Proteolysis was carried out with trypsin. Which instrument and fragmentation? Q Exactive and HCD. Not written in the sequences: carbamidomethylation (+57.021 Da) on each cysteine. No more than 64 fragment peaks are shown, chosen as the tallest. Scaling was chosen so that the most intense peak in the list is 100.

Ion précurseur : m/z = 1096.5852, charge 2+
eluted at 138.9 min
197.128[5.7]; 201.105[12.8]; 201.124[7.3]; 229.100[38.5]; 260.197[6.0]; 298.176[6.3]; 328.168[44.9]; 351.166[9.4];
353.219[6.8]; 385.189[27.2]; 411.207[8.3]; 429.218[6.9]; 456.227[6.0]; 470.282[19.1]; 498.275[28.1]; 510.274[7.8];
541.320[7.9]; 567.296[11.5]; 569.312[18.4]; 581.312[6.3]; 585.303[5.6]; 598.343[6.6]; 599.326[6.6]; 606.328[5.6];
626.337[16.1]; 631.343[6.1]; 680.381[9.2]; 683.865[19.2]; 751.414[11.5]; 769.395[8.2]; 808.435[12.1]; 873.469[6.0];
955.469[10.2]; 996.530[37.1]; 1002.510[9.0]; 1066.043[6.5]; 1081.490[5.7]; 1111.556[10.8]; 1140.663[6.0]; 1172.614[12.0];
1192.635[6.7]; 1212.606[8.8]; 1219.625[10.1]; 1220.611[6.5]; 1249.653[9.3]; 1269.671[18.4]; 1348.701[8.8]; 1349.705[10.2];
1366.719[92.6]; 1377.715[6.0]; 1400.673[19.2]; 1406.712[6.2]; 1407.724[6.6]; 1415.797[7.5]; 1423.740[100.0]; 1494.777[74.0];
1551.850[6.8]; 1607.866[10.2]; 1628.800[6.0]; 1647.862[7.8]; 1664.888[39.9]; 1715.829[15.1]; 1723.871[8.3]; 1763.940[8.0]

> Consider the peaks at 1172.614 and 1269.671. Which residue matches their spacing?
The gap equals 97.057 and corresponds to proline (P), which has a residue mass of 97.053.

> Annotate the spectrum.
197.13 (internal VP); 201.11 (internal PM-CO); 201.12 (b2); 229.10 (internal PM); 260.20 (y2); 298.18 (b3); 328.17 (internal VPM); 385.19 (internal PMVG); 411.21 (b4-H2O); 429.22 (b4); 498.28 (internal PMVGI); 510.27 (b5-H2O); 567.30 (b6-H2O); 569.31 (internal PMVGIA); 585.30 (b6); 626.34 (y11-H2O²⁺); 631.34 (y5); 680.38 (b7-H2O); 683.87 (y12²⁺); 751.41 (b8-H2O); 808.44 (b9-H2O); 873.47 (y7); 996.53 (y19²⁺); 1002.51 (y8); 1172.61 (y10); 1269.67 (y11); 1348.70 (y12-H2O); 1349.71 (y12-NH3); 1366.72 (y12); 1406.71 (y13-NH3); 1407.72 (y13-NH3 iso1); 1423.74 (y13); 1494.78 (y14); 1607.87 (y15); 1647.86 (y16-NH3); 1664.89 (y16); 1763.94 (y17)

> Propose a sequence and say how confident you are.
TVPMVGIAGPPGLEELENQIK (confident, 99%)

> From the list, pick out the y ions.
y2, y5, y7, y8, y10, y11, y12, y13, y14, y15, y16, y17 and y19.

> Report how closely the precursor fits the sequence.
Error 0.0 ppm vs. calculated m/z 1096.5852.